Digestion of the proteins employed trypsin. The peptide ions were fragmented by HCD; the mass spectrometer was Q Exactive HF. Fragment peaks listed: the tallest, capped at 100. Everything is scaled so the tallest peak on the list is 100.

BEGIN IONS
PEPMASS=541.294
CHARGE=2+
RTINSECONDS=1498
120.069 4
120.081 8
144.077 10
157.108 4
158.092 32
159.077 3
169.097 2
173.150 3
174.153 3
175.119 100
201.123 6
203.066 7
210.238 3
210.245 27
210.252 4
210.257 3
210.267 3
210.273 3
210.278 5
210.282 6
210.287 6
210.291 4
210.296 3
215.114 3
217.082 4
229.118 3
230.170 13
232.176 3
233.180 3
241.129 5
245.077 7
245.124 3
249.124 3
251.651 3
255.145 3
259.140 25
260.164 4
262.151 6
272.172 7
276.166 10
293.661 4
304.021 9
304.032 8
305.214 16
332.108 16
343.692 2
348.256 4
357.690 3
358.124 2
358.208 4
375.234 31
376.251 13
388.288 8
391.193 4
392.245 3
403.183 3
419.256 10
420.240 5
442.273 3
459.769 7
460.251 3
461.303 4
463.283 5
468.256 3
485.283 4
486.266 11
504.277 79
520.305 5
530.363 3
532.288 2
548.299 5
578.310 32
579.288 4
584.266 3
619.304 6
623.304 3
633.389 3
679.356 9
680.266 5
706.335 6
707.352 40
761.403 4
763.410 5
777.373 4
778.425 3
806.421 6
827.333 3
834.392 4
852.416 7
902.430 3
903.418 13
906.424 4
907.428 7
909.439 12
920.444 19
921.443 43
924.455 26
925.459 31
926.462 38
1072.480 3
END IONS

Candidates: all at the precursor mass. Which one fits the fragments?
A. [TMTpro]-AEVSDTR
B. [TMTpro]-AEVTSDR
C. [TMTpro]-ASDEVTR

Choice C ([TMTpro]-ASDEVTR). Matched b and y fragment ions: 6 for A, 3 for B and 11 for C.

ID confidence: 99%
Assigned peaks:
175.12 → y1
276.17 → y2
375.23 → y3
504.28 → y4
619.30 → y5
706.34 → y6
376.25 → b1
463.28 → b2
578.31 → b3
707.35 → b4
806.42 → b5
157.11 → y1-H2O
158.09 → y1-NH3
259.14 → y2-NH3
358.21 → y3-NH3
486.27 → y4-H2O
348.26 → a1
679.36 → a4
778.43 → a5
532.29 → parent-H2O^2
201.12 → int(VT)
203.07 → int(SD)
217.08 → int(DE-CO)
229.12 → int(EV)
245.08 → int(DE)
332.11 → int(SDE)
305.21 → whole tag